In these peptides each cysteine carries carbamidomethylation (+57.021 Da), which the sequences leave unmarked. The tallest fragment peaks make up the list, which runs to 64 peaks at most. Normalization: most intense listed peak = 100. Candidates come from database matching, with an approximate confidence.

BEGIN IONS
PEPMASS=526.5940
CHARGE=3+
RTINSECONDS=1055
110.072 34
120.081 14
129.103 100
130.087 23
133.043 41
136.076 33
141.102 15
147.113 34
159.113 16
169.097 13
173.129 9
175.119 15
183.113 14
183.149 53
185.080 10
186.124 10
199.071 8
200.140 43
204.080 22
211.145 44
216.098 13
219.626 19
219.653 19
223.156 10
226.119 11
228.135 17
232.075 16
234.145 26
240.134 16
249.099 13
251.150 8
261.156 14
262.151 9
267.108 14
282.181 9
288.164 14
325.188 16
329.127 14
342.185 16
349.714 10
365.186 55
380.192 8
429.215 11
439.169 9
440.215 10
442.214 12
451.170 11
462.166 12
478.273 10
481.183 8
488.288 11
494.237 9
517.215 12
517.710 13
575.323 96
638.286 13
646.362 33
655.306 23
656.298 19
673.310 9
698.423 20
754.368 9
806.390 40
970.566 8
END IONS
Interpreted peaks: b2-H2O++ at 120.081, y1-H2O at 129.103, y1-NH3 at 130.087, imm C(cam) at 133.043, y1 at 147.113, y2 at 234.145, b2-NH3 at 240.134, API internal at 282.181, y5++ at 288.164, CAP internal at 329.127, PIM internal at 342.185, y3 at 365.186, PIMS internal at 429.215, b4-NH3 at 440.215, CAPI internal at 442.214, y4 at 478.273, y5 at 575.323, y6 at 646.362, b6-H2O at 655.306, b6 at 673.310, b7-H2O at 754.368, y7 at 806.390
What it could be:
1. QKEAESVCAPIMSK (0.99)
Chemical formula: C65H112N18O23S2
Calculated monoisotopic mass: 1576.7589 Da
Precursor error: +0.8 ppm
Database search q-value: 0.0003

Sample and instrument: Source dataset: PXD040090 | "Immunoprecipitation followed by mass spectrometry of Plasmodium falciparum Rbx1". The sample was taken from Plasmodium falciparum 3D7. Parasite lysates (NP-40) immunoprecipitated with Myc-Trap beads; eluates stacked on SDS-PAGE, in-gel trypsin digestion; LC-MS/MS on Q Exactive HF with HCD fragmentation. The sample: genotype: episomal PfRbx1-myc expression; treatment: Myc-Trap immunoprecipitation; extract: anti-Myc immunoprecipitate eluate. Protein cleavage by trypsin. Run on Q Exactive HF, fragmented with HCD.